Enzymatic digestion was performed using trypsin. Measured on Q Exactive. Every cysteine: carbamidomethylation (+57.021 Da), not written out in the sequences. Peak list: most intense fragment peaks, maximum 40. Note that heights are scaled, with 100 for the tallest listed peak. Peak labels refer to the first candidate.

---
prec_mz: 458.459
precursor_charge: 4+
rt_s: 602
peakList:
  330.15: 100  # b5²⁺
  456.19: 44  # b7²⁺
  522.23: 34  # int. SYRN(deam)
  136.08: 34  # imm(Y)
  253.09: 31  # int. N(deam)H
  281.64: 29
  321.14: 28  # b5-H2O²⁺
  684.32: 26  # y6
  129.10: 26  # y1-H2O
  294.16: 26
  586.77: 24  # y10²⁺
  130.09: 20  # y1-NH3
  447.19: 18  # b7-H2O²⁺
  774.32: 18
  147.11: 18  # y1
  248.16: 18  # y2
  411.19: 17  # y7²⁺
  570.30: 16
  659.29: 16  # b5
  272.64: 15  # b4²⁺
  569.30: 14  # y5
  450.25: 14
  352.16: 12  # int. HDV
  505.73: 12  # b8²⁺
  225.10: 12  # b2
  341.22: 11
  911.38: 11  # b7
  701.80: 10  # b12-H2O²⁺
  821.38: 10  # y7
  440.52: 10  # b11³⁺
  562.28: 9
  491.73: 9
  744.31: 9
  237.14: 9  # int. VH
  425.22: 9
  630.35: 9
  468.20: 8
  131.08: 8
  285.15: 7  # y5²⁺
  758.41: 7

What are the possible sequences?
HSYRN(deam)HDVHDGTYTK (0.98)

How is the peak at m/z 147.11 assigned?
The peak at m/z 147.11 is y1: the last residue (K), charge 1+.

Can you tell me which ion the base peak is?
m/z 330.15 is b5²⁺: the first 5 residues (HSYRN), charge 2+.

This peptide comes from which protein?
Signal recognition particle receptor subunit beta (FUG_LOCUS323919, A0A2H3FMB3, Gibberella zeae), residues 96 to 110.